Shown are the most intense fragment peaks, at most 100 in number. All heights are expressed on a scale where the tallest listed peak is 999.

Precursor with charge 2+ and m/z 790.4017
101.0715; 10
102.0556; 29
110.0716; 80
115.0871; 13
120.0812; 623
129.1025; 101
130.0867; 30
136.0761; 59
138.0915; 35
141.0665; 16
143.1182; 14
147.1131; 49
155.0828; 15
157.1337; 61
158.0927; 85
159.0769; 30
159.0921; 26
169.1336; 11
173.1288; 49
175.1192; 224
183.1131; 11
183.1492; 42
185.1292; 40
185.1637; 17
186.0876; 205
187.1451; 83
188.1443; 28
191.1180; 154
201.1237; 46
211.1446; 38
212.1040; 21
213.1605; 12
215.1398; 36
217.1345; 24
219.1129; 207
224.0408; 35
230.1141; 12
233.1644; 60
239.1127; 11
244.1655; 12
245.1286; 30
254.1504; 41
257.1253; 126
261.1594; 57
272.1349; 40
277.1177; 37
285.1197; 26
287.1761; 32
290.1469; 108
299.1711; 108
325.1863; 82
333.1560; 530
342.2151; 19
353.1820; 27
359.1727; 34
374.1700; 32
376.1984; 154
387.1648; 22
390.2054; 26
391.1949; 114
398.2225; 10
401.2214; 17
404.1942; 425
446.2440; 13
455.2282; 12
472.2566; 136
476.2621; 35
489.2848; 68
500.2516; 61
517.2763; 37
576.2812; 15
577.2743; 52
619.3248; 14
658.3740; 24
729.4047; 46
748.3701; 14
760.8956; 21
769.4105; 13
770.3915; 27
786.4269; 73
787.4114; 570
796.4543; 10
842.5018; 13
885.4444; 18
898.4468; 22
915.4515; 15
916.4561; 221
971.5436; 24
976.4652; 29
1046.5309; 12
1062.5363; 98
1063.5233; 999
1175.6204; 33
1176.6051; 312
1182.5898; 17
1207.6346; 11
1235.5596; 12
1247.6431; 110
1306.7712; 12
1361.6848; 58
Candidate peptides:
* FANAIFEPLWTN[Deamidated]R, almost certain, 99%
Mods: deamidation on N12
Calculated mass: 1578.7831 Da
Intensity explained: 77%
From protein: Glucose-6-phosphate 1-dehydrogenase (zwf, P54547)
Protein positions: 194-206
Order not shown by the fragments: F1-A2, P8-L9
Identified fragments:
| m/z | ion |
|---|---|
| 102.0556 | imm E |
| 120.0812 | imm F |
| 157.1337 | int AI-CO |
| 158.0927 | y1-NH3 |
| 159.0921 | imm W |
| 175.1192 | y1 |
| 183.1492 | int PL-CO |
| 185.1292 | int AI |
| 186.0876 | int AN |
| 191.1180 | a2 |
| 211.1446 | int PL |
| 219.1129 | b2 |
| 233.1644 | int IF-CO |
| 257.1253 | int ANA |
| 261.1594 | int IF |
| 272.1349 | y2-H2O |
| 277.1177 | int FE |
| 290.1469 | y2 |
| 299.1711 | int NAI |
| 333.1560 | b3 |
| 374.1700 | y3-NH3 |
| 376.1984 | a4 |
| 387.1648 | b4-NH3 |
| 390.2054 | int IFE |
| 391.1949 | y3 |
| 401.2214 | int LWT |
| 404.1942 | b4 |
| 446.2440 | int NAIF |
| 489.2848 | a5 |
| 500.2516 | b5-NH3 |
| 517.2763 | b5 |
| 577.2743 | y4 |
| 770.3915 | y6-NH3 |
| 787.4114 | y6 |
| 898.4468 | y7-H2O |
| 916.4561 | y7 |
| 1063.5233 | y8 |
| 1176.6051 | y9 |
| 1247.6431 | y10 |
| 1361.6848 | y11 |

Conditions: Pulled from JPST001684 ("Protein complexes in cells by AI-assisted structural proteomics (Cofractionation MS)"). This one is from Bacillus subtilis subsp. subtilis str. 168. The sample: strain: 168. Enzymatic digestion was performed using trypsin. Note that the instrument was Q Exactive.